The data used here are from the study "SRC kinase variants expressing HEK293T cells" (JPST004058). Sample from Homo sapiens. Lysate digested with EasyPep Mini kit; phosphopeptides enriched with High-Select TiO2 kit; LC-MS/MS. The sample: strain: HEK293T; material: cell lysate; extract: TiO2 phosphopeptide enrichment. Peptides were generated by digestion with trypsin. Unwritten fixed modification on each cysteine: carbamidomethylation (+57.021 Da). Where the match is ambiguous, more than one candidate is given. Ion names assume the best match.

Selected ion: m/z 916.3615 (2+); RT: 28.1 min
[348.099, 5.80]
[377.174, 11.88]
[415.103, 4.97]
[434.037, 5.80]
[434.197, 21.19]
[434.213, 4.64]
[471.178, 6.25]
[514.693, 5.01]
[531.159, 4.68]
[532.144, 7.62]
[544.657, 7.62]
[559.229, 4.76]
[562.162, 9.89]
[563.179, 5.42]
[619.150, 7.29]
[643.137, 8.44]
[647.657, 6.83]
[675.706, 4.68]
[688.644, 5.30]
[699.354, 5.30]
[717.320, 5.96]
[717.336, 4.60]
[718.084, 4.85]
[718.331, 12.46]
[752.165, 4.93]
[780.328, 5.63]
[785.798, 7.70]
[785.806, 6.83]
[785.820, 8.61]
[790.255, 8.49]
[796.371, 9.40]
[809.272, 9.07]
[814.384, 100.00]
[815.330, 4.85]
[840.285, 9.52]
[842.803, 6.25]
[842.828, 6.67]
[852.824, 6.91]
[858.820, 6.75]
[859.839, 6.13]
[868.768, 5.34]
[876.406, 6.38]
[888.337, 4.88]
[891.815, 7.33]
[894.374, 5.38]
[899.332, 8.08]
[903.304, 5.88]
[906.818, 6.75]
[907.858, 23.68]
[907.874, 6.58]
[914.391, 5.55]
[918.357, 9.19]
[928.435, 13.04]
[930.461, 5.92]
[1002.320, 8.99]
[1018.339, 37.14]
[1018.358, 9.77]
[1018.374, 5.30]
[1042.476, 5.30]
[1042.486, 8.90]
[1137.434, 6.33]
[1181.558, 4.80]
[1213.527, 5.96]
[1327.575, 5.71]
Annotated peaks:
y3 377.17
int. NY(ph)G 415.10
y4 434.20
b4 562.16
y6 717.34
y14 2+ 785.81
b7 790.26
y7-H2O 796.37
y7 814.38
y15 2+ 842.83
prec-NH3 2+ 907.86
y8 928.44
b9 1018.34
y9 1042.48
y11 1213.53
y13 1327.58
Best candidate: FNY(ph)GGGNNNPPWGSDR
Assignment confidence: 99%
Alternative assignments: none
PTMs: phosphorylation on Y3
Chemical formula: C76H103N24O28P
Calculated monoisotopic mass: 1830.7111 Da
Explained intensity: 46%
Backbone bonds with an ion: 11 of 15
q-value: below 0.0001
Taxon: Homo sapiens
Measured neutral mass: 1830.708 Da